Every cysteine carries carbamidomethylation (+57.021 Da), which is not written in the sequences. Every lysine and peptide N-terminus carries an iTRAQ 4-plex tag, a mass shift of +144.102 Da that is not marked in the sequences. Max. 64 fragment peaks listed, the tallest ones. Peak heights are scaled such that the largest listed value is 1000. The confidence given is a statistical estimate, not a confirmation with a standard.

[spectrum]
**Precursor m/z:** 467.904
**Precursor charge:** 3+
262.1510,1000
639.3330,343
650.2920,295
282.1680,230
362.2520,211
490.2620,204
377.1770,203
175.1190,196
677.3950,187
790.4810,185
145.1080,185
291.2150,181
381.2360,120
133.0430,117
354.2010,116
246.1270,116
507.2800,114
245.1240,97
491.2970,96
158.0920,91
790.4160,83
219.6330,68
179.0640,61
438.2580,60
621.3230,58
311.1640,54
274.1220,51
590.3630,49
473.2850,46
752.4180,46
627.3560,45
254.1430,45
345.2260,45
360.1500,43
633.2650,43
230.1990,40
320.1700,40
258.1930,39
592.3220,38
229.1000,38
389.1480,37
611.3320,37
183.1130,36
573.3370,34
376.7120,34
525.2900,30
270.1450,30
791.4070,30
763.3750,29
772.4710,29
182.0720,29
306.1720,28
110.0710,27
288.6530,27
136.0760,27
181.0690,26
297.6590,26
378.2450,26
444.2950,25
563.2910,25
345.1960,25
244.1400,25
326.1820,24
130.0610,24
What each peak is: 175.1190 [y1 +R] | 262.1510 [y2 +S] | 377.1770 [y3 +D] | 490.2620 [y4 +L] | 650.2920 [y5 +C] | 763.3750 [y6 +L] | 282.1680 [b1 +H] | 381.2360 [b2 +V] | 438.2580 [b3 +G] | 219.6330 [b3 2+] | 525.2900 [b4 +S] | 639.3330 [b5 +N] | 320.1700 [b5 2+] | 752.4180 [b6 +L] | 376.7120 [b6 2+] | 158.0920 [y1-NH3] | 244.1400 [y2-H2O] | 245.1240 [y2-NH3] | 360.1500 [y3-NH3] | 633.2650 [y5-NH3] | 507.2800 [b4-H2O] | 254.1430 [b4-H2O 2+] | 621.3230 [b5-H2O] | 311.1640 [b5-H2O 2+] | 246.1270 [int LC-CO] | 274.1220 [int LC] | 389.1480 [int CLD] | 110.0710 [imm(H)] | 133.0430 [imm(C(cam))] | 145.1080 [whole tag]
Best hit: HVGSNLCLDSR
Probability: 0.99
Modifications: only the fixed ones
Elemental formula: C54[13C]3H96N19[15N]O19S
Monoisotopic mass: 1400.6952 Da
Bonds covered: 10 of 10
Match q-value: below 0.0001
Organism: Mus musculus
Measured neutral mass: 1400.690 Da

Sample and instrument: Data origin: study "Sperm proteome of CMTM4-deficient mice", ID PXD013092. This one is from Mus musculus. Sample details: material: sperm; itraq mix: Cmtm4 knockout and wild type. Enzyme used for proteolysis: trypsin. Spectrometer: Q Exactive.